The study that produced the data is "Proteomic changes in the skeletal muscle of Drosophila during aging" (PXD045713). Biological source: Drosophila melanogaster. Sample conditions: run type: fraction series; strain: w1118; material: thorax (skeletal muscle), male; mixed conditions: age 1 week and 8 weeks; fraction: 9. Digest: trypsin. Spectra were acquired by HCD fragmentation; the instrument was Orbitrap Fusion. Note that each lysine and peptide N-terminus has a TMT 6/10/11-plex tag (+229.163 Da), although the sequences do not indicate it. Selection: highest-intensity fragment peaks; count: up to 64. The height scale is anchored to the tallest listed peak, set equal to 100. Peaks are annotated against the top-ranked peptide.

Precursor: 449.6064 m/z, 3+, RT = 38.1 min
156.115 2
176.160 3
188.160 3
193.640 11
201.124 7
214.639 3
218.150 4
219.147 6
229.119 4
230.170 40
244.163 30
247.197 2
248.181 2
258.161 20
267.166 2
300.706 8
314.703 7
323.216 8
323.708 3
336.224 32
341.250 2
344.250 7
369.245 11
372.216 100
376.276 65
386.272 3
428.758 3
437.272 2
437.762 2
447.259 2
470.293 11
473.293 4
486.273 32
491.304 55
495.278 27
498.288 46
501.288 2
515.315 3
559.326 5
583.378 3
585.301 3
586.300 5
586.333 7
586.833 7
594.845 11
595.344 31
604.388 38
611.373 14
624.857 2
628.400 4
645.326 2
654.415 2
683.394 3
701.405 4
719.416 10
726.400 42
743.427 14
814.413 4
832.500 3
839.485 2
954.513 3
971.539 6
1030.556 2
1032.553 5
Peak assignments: b1++ at 193.640, internal LD-CO at 201.124, internal LD at 229.119, intact tag at 230.170, b2++ at 258.161, b3++ at 314.703, b4++ at 372.216, y1 at 376.276, b1 at 386.272, b5++ at 428.758, y2-H2O at 473.293, b6++ at 486.273, y2 at 491.304, b2-NH3 at 498.288, b2 at 515.315, y3 at 604.388, b3-NH3 at 611.373, b3 at 628.400, y4-H2O at 701.405, y4 at 719.416, b4-NH3 at 726.400, b4 at 743.427, y5 at 832.500, b5-NH3 at 839.485, b6-NH3 at 954.513, b6 at 971.539
Candidates:
1. RELDLDK: 0.80
Neutral mass: 1345.797 Da